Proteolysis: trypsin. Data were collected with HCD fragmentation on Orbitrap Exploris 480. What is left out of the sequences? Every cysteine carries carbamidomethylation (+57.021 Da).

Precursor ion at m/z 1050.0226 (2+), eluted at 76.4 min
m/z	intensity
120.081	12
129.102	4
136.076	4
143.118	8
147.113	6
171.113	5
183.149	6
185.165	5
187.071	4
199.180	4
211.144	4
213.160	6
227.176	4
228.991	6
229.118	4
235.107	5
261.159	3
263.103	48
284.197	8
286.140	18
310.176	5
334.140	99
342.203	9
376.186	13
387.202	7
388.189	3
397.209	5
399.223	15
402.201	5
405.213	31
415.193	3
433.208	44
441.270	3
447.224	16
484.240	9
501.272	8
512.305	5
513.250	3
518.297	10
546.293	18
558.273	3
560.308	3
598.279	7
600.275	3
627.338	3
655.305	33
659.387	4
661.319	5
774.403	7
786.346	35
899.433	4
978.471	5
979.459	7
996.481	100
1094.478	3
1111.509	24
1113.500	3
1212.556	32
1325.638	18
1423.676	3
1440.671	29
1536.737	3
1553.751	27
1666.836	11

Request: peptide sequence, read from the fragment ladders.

The uncharged mass of the precursor at m/z 1050.0226 (2+) is 2098.031 Da.

y series from the C-terminal end, starting value H2O + H+ (19.018):
y1 147.113: +128.095 = K
y2 310.176: +163.063 = Y
y3 397.209: +87.033 = S
y4 484.240: +87.031 = S
y5 598.279: +114.039 = N
y6 655.305: +57.026 = G
y7 786.346: +131.041 = M
y8 899.433: +113.087 = L/I
y9 996.481: +97.048 = P
y10 1111.509: +115.028 = D
y11 1212.556: +101.047 = T
y12 1325.638: +113.082 = L/I
y13 1440.671: +115.033 = D
y14 1553.751: +113.080 = L/I
Remainder from the last y ion to MH+: 545.29 = an unread stretch

b ladder, read from the N-terminal end, beginning with a proton (1.007):
b2 263.103: +262.096 = a gap consistent with D + F, or M + M
b3 334.140: +71.037 = A
b4 447.224: +113.084 = L/I
b5 546.293: +99.069 = V
b7 774.403: +228.110 = a gap consistent with D + L/I, or E + V, or M + P

Partial sequence: [262.096 Da]ALVLDLTDPLMGNSSYK. Any L could be I.

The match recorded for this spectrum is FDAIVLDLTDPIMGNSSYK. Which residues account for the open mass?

FD weighs 262.095, for the gap of 262.096.
The peptide's calculated mass is 2098.029 Da.

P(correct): 0.99
Fragment ions: 120.081: imm F | 129.102: y1-18 | 136.076: imm Y | 147.113: y1 | 183.149: int. PI-28 | 185.165: int. IV-28 | 187.071: int. DA | 211.144: int. PI | 213.160: int. IV | 229.118: int. LD | 235.107: a2 | 263.103: b2 | 284.197: int. AIV | 310.176: y2 | 334.140: b3 | 342.203: int. LDL | 397.209: y3 | 399.223: int. DAIV | 441.270: int. IVLD | 447.224: b4 | 484.240: y4 | 513.250: int. PIMGN | 518.297: a5 | 546.293: b5 | 598.279: y5 | 655.305: y6 | 774.403: b7 | 786.346: y7 | 899.433: y8 | 978.471: y9-18 | 979.459: y9-17 | 996.481: y9 | 1094.478: y10-17 | 1111.509: y10 | 1212.556: y11 | 1325.638: y12 | 1440.671: y13 | 1536.737: y14-17 | 1553.751: y14